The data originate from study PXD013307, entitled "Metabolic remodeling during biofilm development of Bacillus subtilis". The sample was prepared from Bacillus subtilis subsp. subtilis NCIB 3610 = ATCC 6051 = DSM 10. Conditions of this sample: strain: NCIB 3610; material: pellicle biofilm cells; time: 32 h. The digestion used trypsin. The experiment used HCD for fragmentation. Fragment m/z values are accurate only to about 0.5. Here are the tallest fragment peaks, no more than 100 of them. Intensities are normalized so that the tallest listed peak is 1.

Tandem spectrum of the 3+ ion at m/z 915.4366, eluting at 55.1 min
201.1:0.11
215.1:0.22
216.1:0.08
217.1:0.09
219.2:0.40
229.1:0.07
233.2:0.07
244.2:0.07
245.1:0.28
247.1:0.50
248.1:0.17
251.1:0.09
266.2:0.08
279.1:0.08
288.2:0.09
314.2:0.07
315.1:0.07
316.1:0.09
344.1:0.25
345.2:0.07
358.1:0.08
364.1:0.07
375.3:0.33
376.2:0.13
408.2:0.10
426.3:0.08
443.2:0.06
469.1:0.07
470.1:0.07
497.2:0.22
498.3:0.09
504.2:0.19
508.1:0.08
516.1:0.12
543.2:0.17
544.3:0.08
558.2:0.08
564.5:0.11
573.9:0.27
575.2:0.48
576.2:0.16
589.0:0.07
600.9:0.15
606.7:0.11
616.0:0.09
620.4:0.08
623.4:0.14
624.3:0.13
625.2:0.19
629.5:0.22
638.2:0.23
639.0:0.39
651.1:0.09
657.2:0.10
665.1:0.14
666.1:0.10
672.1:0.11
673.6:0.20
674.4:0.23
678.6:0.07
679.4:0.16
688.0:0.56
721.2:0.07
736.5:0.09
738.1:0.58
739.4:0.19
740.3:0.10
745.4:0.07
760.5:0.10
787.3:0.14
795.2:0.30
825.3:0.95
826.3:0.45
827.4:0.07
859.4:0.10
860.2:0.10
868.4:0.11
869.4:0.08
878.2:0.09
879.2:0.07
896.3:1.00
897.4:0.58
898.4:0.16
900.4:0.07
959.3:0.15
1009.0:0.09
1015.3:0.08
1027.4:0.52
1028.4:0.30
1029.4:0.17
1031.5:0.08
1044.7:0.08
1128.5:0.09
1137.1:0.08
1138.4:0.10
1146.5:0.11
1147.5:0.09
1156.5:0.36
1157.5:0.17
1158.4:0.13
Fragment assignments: y2 +LR = 288.2; y3 +S = 375.3; y4 +E = 504.2; y5 +A = 575.2; y6 +Y = 738.1; y7 +S = 825.3; y8 +A = 896.3; y9 +M = 1027.4; y10 +E = 1156.5; b2 +VF = 247.1; b4 +IH = 497.2; b7 +KDQ = 868.4; b8 +Y = 1031.5; b9 +D = 1146.5; b9^2 = 573.9; b11^2 +EV = 688.0; b14^2 +VDE = 859.4; y3-NH3 = 358.1; y5-NH3 = 558.2; y6-NH3 = 721.2; y10-H2O = 1138.4; b2-H2O = 229.1; b9-H2O = 1128.5; a2 = 219.2; b4 M+1 = 498.3; y5 M+1 = 576.2; y7 M+1 = 826.3; y8 M+1 = 897.4; y9 M+1 = 1028.4; b9 M+1 = 1147.5; y10 M+1 = 1157.5
Best candidate: VFIHKDQYDEVVDEMASYAESLR (prob. 0.99)
Modifications: none
Elemental formula: C121H182N30O41S
Calculated monoisotopic mass: 2743.2799 Da
Mass error: +2.9 ppm
Matched intensity: 52%
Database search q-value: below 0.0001
Measured neutral mass: 2743.288 Da
Residues the ladder does not order: V1-F2, I3-H4, K5-Q7, E10-V11, V12-D13, L22-R23